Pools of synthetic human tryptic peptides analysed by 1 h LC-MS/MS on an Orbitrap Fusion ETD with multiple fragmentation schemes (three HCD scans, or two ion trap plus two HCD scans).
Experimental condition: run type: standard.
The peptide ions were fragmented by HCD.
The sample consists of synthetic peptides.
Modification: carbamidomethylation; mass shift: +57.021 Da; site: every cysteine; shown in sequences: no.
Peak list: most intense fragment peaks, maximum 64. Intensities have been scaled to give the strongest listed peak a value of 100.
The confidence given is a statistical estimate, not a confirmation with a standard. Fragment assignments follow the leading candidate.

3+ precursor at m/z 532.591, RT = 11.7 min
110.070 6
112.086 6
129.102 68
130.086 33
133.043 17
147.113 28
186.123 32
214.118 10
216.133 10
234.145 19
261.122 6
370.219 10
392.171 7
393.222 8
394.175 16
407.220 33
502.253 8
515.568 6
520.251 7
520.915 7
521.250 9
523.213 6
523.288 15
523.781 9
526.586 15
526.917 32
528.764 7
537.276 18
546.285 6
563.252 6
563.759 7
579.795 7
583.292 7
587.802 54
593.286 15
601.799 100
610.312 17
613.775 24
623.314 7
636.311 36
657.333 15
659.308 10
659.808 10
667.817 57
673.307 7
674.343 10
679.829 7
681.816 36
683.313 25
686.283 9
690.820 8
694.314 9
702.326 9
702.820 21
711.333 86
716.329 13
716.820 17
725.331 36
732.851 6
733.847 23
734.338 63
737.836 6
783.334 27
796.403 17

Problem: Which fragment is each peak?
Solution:
- y(1) +K, 147.113
- y(2) +S, 234.145
- y(3) +C, 394.175
- y(4) +E, 523.213
- y(5) +Y, 686.283
- y(6) +P, 783.334
- y(6)^2+, 392.171
- y(9)^2+ +GER, 563.252
- y(10)^2+ +T, 613.775
- b(2) +NV, 214.118
- b(3) +R, 370.219
- b(6) +TGE, 657.333
- b(7)^2+ +R, 407.220
- b(9)^2+ +PY, 537.276
- b(10)^2+ +E, 601.799
- b(11)^2+ +C, 681.816
- b(12)^2+ +S, 725.331
- y(1)-18, 129.102
- y(1)-17, 130.086
- y(2)-18, 216.133
- y(11)-17^2+, 683.313
- y(12)-17^2+, 732.851
- b(7)-17, 796.403
- b(9)-17^2+, 528.764
- b(10)-17^2+, 593.286
- b(11)-17^2+, 673.307
- b(12)-18^2+, 716.329
- b(12)-17^2+, 716.820
- a(2), 186.123
- parent-18^3+, 526.586
- parent-17^3+, 526.917
- int PY, 261.122
- immonium R-17, 112.086
- immonium C(cam), 133.043

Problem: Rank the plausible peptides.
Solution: NVRTGERPYECSK
Chance of being right: 0.99
Other contenders: none close

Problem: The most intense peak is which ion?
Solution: m/z 601.799 is b(10)^2+: the first 10 residues (NVRTGERPYE), charge 2+.